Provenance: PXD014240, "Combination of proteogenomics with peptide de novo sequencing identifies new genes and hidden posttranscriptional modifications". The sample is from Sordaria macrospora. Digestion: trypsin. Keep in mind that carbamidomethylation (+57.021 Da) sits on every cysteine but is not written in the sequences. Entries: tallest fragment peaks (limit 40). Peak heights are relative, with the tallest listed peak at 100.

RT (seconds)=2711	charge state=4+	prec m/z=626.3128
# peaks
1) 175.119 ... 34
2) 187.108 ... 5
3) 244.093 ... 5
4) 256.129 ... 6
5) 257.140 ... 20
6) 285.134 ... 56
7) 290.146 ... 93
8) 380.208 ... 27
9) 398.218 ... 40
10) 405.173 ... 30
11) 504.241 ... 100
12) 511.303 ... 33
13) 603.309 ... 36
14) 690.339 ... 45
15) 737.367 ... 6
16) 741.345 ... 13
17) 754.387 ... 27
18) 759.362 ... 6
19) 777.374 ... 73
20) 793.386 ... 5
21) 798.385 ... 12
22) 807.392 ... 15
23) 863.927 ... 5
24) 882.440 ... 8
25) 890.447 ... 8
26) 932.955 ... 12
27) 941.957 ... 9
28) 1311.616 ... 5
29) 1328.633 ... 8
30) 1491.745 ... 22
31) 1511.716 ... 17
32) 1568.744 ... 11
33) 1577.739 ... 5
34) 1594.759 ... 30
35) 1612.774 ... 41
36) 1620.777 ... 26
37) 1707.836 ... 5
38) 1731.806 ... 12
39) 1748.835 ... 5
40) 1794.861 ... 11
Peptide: HFILNEQETNRETISSVVDDR
Conf.: near certain
Molecular formula: C105H168N32O39
Matched intensity: 89%
Cleavages seen: 15 of 20
From protein: Beta-glucosidase cel3A (SMACR_05638, A0A8S8ZIP8)
Species: Sordaria macrospora
Fragment annotation:
175.119: y1
290.146: y2
405.173: y3
504.241: y4
603.309: y5
690.339: y6
777.374: y7
1491.745: y13
1620.777: y14
1748.835: y15
285.134: b2
398.218: b3
511.303: b4
754.387: b6
882.440: b7
1511.716: b12
1612.774: b13
759.362: y7-H2O
1731.806: y15-NH3
380.208: b3-H2O
737.367: b6-NH3
1594.759: b13-H2O
1707.836: b14-H2O
1794.861: b15-H2O
941.957: b16-NH3++
257.140: a2
187.108: internal SV
244.093: internal NE